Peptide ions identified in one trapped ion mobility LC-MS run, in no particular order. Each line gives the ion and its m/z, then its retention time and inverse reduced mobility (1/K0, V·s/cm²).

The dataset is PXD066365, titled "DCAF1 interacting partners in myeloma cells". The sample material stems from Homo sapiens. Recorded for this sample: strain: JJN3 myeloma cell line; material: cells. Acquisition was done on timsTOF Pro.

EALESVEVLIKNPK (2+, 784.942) RT 77.6 min; 1/K0 = 1.058
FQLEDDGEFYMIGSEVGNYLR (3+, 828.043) RT 110.8 min; 1/K0 = 1.058
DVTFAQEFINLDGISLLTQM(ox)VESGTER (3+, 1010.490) RT 117.8 min; 1/K0 = 1.049
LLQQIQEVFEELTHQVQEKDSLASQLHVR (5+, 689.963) RT 110.6 min; 1/K0 = 0.900
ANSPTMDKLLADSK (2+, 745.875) RT 54.6 min; 1/K0 = 1.001
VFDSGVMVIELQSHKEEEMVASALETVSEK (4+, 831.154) RT 110.6 min; 1/K0 = 1.038
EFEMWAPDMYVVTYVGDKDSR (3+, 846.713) RT 104.3 min; 1/K0 = 1.055
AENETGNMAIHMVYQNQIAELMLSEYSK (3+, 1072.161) RT 106.6 min; 1/K0 = 1.071
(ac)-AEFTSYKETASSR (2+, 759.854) RT 55.5 min; 1/K0 = 1.018
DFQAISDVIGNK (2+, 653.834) RT 85.3 min; 1/K0 = 0.919
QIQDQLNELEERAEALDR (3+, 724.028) RT 94.5 min; 1/K0 = 0.870
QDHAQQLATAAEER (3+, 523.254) RT 39.9 min; 1/K0 = 0.818
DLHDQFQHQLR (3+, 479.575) RT 46.2 min; 1/K0 = 0.770
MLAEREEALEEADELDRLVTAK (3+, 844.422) RT 93.0 min; 1/K0 = 1.047
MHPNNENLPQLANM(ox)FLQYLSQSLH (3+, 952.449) RT 117.5 min; 1/K0 = 0.998
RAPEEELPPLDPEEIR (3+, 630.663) RT 77.0 min; 1/K0 = 0.811
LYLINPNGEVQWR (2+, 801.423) RT 91.0 min; 1/K0 = 1.027
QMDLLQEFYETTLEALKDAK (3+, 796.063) RT 117.2 min; 1/K0 = 1.029
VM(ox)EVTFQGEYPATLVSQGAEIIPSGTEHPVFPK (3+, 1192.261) RT 101.5 min; 1/K0 = 1.103
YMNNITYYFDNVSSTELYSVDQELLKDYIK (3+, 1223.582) RT 114.8 min; 1/K0 = 1.132
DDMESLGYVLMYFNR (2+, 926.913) RT 113.1 min; 1/K0 = 1.111
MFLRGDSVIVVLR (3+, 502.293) RT 88.1 min; 1/K0 = 0.819
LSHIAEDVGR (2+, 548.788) RT 35.9 min; 1/K0 = 0.845
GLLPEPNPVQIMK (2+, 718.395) RT 90.4 min; 1/K0 = 0.989
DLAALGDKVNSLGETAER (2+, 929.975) RT 77.5 min; 1/K0 = 1.097
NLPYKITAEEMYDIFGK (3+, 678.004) RT 99.8 min; 1/K0 = 0.925